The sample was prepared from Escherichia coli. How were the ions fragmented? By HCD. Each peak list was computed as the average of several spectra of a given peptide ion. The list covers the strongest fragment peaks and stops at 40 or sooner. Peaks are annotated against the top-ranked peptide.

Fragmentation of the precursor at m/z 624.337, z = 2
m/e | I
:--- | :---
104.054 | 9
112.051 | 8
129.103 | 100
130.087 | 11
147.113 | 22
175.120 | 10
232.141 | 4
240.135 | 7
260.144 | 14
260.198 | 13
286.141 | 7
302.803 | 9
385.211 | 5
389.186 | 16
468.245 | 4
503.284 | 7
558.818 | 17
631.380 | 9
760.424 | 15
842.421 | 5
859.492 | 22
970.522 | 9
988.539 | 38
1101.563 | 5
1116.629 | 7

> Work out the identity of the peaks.
147.113,y1 +K
260.198,y2 +I
503.284,y4 +NE
631.380,y5 +K
760.424,y6 +E
859.492,y7 +V
988.539,y8 +E
1116.629,y9 +K
558.818,y9^2+
260.144,b2 +MK
389.186,b3 +E
1101.563,b9
129.103,y1-H2O
130.087,y1-NH3
970.522,y8-H2O
104.054,Imm-M

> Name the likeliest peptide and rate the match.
{"MKEVEKNEIK": "99%"}

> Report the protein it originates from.
Uncharacterized protein YibL (yibL, P0ADK8), residues 1 to 10.

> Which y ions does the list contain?
y1, y2, y4, y5, y6, y7, y8 and y9.

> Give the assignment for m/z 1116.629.
The peak at m/z 1116.629 is assigned to y9, which represents the last 9 residues (KEVEKNEIK), charge 1+.

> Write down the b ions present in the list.
b2, b3 and b9.